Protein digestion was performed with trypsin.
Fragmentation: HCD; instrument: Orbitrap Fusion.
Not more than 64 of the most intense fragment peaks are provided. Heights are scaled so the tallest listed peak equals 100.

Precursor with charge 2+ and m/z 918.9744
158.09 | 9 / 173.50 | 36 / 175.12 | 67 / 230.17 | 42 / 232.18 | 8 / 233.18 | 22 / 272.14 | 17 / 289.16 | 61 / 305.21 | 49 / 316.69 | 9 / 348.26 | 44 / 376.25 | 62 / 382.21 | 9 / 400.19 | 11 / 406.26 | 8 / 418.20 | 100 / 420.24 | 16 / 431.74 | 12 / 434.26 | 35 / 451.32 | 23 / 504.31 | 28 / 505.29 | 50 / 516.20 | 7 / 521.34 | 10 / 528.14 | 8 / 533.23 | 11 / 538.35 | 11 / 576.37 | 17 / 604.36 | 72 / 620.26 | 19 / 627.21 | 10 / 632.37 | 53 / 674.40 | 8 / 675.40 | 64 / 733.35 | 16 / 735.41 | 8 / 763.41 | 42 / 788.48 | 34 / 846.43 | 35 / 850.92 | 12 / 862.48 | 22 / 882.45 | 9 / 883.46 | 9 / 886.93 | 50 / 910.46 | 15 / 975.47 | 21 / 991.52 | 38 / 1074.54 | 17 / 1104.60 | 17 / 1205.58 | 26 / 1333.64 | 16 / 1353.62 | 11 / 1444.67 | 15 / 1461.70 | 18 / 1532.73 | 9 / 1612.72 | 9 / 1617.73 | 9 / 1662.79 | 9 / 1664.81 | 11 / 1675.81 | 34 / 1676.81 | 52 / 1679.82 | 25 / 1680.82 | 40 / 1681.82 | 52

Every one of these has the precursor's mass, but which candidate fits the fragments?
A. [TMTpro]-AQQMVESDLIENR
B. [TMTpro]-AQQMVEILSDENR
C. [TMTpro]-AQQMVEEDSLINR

Which one? B, [TMTpro]-AQQMVEILSDENR. Totals of matched b and y ions: 15 for A, 19 for B and 14 for C.

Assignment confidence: 99%
Fragment ions: y1 175.12, y2 289.16, y3 418.20, y4 533.23, y5 620.26, y6 733.35, y7 846.43, y8 975.47, y9 1074.54, y10 1205.58, y11 1333.64, y12 1461.70, b1 376.25, b2 504.31, b3 632.37, b4 763.41, b5 862.48, b6 991.52, b7 1104.60, y1-NH3 158.09, y2-NH3 272.14, y3-H2O 400.19, y4-NH3 516.20, y12-NH3 1444.67, a1 348.26, a4 735.41, precursor-NH3++ 910.46, cleaved tag 305.21